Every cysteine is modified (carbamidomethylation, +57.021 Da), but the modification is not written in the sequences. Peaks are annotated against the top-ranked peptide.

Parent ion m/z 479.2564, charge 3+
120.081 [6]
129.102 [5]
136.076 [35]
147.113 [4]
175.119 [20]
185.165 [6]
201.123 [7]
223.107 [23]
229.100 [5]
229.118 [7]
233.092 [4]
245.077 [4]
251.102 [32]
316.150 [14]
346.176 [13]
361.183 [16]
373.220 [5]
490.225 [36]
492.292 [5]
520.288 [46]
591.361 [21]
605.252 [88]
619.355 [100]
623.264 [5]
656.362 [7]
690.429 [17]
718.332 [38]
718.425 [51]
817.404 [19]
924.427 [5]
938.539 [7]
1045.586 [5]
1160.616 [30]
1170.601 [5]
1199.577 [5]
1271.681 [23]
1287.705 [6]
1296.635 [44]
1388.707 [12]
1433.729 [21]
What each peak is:
m/z 120.081: b2-17^2
m/z 136.076: immonium Y
m/z 175.119: y1
m/z 201.123: VT internal
m/z 229.118: LD internal
m/z 245.077: DE internal
m/z 361.183: y3
m/z 490.225: y4
m/z 492.292: a4
m/z 520.288: b4
m/z 591.361: a5
m/z 605.252: y5
m/z 619.355: b5
m/z 690.429: a6
m/z 718.332: y6
m/z 718.425: b6
m/z 817.404: y7
Proposed sequence: RVTYVVLDEADR, probability 0.99
Modified residues: none
Elemental formula: C62H102N18O21
Matched intensity: 64%
Backbone bonds with an ion: 7 of 11
Source protein: Probable ATP-dependent RNA helicase DDX46 (DDX46, Q7L014)
Species: Homo sapiens
Observed mass: 1434.747 Da

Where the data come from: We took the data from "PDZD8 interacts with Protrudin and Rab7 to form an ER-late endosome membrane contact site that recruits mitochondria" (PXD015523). Species: Homo sapiens. The sample: strain: HCT116; material: cells; treatment: DSP crosslinking; extract: immunoprecipitation, on-bead tryptic digest. Cleaved with trypsin. The experiment used Q Exactive Plus as its mass spectrometer. These are deconvoluted peaks, so an ion of higher charge, the precursor included, can appear at its 1+ m/z.